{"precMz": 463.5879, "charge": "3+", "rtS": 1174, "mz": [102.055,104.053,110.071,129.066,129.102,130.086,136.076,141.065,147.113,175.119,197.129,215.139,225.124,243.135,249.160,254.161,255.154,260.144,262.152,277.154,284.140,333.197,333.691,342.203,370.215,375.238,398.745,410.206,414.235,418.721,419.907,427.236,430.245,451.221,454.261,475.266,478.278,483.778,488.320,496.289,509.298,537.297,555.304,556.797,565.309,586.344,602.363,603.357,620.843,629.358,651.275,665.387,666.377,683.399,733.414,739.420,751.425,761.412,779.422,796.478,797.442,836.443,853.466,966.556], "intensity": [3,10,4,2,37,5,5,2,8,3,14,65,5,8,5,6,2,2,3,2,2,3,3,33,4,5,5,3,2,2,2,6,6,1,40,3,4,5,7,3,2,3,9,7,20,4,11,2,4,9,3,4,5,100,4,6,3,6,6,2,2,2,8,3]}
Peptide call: MKYLNHNLLSR (0.99)
Modifications: none
Chemical formula: C61H101N19O16S
Calculated monoisotopic mass: 1387.7394 Da
Mass error: +1.7 ppm
Source protein: DUF58 domain-containing protein (Amuc_2120, B2UPQ1)
Protein positions: 1-11
Organism: Akkermansia muciniphila
Precursor neutral mass: 1387.742 Da
Residues the ladder does not order: none
Peak labels: y1 = 175.119, y2 = 262.152, y3 = 375.238, y4 = 488.320, y5 = 602.363, y6 = 739.420, y6++ = 370.215, y7 = 853.466, y7++ = 427.236, y8 = 966.556, y8++ = 483.778, y9++ = 565.309, y10++ = 629.358, y10+++ = 419.907, b2 = 260.144, b7++ = 451.221, y7-NH3 = 836.443, y7-NH3++ = 418.721, y8-NH3++ = 475.266, y9-NH3++ = 556.797, y10-NH3++ = 620.843, b9-H2O++ = 555.304, int HNLL = 478.278, imm(M) = 104.053, imm(H) = 110.071, imm(Y) = 136.076
Another precursor seems to contribute: ELPRPWK, charge 2, m/z 463.27; its peaks: y1 = 147.113, b2 = 243.135, y3 = 430.245, b4 = 496.289, y4 = 586.344, y5 = 683.399, b6 = 779.422

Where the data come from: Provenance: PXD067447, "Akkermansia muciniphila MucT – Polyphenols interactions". The specimen is from Akkermansia muciniphila ATCC BAA-835. The proteins had been digested by trypsin. Run on Orbitrap Exploris 480, fragmented with HCD.